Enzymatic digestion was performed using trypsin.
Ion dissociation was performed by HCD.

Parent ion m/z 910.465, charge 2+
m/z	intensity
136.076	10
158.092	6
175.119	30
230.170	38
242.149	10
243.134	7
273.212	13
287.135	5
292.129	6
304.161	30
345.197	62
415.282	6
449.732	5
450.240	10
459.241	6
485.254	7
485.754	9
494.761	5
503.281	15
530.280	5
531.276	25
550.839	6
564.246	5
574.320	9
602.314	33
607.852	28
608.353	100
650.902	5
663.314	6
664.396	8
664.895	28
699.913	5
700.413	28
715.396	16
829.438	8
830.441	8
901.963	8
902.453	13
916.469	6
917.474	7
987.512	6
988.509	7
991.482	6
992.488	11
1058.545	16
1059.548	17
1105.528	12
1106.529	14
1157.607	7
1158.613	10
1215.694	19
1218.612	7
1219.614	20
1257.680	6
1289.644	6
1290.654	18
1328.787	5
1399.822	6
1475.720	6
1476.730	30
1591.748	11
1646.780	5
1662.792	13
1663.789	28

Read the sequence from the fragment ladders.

The precursor at m/z 910.465, charge 2+, has a neutral mass of 1818.915 Da.

With water plus a proton (19.018) as the starting point, the y ladder from the C-terminus reads:
y1 175.119: +156.101 = R
y2 304.161: +129.042 = E
y4 564.246: +260.085 = a gap that fits E + M (order open)
y5 663.314: +99.068 = V
y ion 991.482: +328.168 = a stretch that the mass alone does not identify
y ion 1105.528: +114.046 = N
y ion 1218.612: +113.084 = L/I
y ion 1289.644: +71.032 = A
y ion 1475.720: +186.076 = W
Subtract the last y ion from the whole peptide (MH+): 344.20 = D with the terminal +229.16

b series read N-terminus first; origin at a proton (1.007):
b1 345.197: +344.190 = D with the terminal +229.16
b2 531.276: +186.079 = W
b3 602.314: +71.038 = A
b4 715.396: +113.082 = L/I
b5 829.438: +114.042 = N
b6 916.469: +87.031 = S
b7 987.512: +71.043 = A
b8 1058.545: +71.033 = A
b9 1157.607: +99.062 = V

Sequence with mass gaps: (tmt)-DWALNSAAVV[260.085]ER. Mass does not tell L from I, so L stands for either.

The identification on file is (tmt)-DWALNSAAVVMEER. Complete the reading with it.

ME accounts for the 260.085 gap (calc. 260.083).
Its calculated mass is 1818.914 Da, and the precursor gives 1818.915.

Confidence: 0.99
What each peak is:
345.20  b1
230.17  whole tag
602.31  b3
304.16  y2
175.12  y1
531.28  b2
1059.55  b8 isotope
1058.55  b8
715.40  b4
503.28  a2
1106.53  y10 isotope
1105.53  y10
242.15  int. AAV
1158.61  b9 isotope
574.32  a3
829.44  b5
1218.61  y11
1157.61  b9
988.51  b7 isotope
917.47  b6 isotope
916.47  b6
991.48  y9
158.09  y1-NH3
1475.72  y13
1289.64  y12
663.31  y5
987.51  b7
287.14  y2-NH3
564.25  y4